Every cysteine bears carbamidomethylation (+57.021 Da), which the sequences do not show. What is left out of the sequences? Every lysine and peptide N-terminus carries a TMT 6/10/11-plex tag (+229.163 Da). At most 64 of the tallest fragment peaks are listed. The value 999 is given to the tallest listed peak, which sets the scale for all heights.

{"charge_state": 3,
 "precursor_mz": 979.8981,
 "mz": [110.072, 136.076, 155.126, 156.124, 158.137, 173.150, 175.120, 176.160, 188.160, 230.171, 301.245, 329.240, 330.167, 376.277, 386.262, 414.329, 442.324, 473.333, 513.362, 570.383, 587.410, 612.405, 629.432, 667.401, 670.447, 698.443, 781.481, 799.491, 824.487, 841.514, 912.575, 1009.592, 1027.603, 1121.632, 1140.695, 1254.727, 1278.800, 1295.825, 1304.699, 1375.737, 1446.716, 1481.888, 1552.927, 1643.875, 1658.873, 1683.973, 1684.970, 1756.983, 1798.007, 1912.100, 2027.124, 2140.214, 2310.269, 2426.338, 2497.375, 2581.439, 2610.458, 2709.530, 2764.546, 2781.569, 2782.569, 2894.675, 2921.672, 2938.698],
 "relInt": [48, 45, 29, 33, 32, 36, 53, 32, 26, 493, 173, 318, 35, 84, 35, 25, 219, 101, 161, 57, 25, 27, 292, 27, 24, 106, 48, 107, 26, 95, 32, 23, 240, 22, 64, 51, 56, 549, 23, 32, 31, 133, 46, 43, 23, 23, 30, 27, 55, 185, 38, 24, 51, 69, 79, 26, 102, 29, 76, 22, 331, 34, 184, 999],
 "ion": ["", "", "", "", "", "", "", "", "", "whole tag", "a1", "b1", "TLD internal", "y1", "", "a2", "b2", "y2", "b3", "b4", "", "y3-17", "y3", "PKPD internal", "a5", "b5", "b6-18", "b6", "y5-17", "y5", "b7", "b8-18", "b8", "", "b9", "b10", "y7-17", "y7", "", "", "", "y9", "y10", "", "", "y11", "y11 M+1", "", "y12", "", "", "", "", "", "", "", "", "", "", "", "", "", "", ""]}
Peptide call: VLAGQTLDINMAGEPKPDRPK
Assignment confidence: confident, 99%
Next best: -
PTMs: only the fixed ones | Calculated mass: 2936.6726 Da | Precursor mass error: -0.0 ppm | Backbone bonds with an ion: 17 of 20 | Protein: RNA-binding protein Raly (RALY, Q9UKM9) | Position in protein: 79-99 | Measured neutral mass: 2936.672 Da | Order not fixed by the main ion series: G13-E14, P15-K16, P17-D18

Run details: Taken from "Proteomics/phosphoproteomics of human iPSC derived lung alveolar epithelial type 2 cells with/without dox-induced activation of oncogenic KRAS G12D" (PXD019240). Species: Homo sapiens. Recorded for this sample: strain: iPSC line with NKX2-1 GFP and SFTPC tdTomato reporters; material: iPSC-derived alveolar epithelial type 2 cells; genotype: doxycycline-inducible KRAS G12D in AAVS1; extract: whole proteome; tmt mix: doxycycline vs vehicle. The protein sample was treated with trypsin for digestion. Source instrument: Q Exactive HF-X. The software merged each recognised isotope cluster into one peak at charge 1.